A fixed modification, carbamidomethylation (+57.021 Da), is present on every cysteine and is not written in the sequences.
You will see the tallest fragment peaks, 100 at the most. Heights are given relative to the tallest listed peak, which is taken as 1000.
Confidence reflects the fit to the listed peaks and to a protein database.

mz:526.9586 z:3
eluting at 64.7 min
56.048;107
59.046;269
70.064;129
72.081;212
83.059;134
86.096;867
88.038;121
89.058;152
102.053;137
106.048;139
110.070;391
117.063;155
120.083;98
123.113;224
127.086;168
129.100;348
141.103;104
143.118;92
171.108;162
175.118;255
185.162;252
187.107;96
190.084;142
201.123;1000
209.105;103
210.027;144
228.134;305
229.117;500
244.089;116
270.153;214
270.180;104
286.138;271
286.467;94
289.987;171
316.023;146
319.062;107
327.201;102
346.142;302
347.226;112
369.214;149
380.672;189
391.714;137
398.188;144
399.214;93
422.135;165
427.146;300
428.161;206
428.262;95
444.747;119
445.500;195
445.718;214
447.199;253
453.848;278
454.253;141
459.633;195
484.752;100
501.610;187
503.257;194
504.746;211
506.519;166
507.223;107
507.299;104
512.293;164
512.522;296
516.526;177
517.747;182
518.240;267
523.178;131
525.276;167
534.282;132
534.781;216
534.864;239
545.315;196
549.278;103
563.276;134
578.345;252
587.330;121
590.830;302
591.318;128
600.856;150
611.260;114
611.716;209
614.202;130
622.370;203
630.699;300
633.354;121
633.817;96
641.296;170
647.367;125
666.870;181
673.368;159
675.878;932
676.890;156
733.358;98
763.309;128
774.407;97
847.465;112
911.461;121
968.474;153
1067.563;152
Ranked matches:
  DIGLIVGHTGIAAGER, 99%
Chemical formula: C68H115N21O22
Precursor error: +0.9 ppm
Bond coverage: 10 of 15
From protein: SAM-dependent methlyltransferase (gcd14, I3R4K7)
Location: 71-86
Taxon: Haloferax mediterranei
Assignments:
- 72.081: immonium V
- 86.096: immonium L/I
- 88.038: a1
- 110.070: immonium H
- 175.118: y1
- 201.123: a2
- 229.117: b2
- 270.180: internal IVG
- 286.138: b3
- 444.747: b9-H2O(2+)
- 484.752: y10(2+)
- 503.257: y5
- 525.276: y11-H2O(2+)
- 534.282: y11(2+)
- 590.830: y12(2+)
- 647.367: y13(2+)
- 666.870: y14-H2O(2+)
- 673.368: y7
- 675.878: y14(2+)
- 774.407: y8
- 911.461: y9
- 968.474: y10
- 1067.563: y11

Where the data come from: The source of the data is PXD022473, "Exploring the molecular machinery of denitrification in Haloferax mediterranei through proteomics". This sample is of Haloferax mediterranei ATCC 33500 origin. Conditions of this sample: strain: R-4 (ATCC 33500); material: membrane fraction (detergent micelles); genotype: wild type; treatment: anaerobic with 50 mM nitrate (denitrifying); time: 6 days anaerobic incubation; medium: 20% salt water with 0.5% yeast extract; extract: Triton X-100 solubilised membrane proteins; method: reversed-phase peptide LC, positive ESI QTOF, Auto MS/MS. Proteins were cut into peptides with trypsin. Fragmentation method: CID.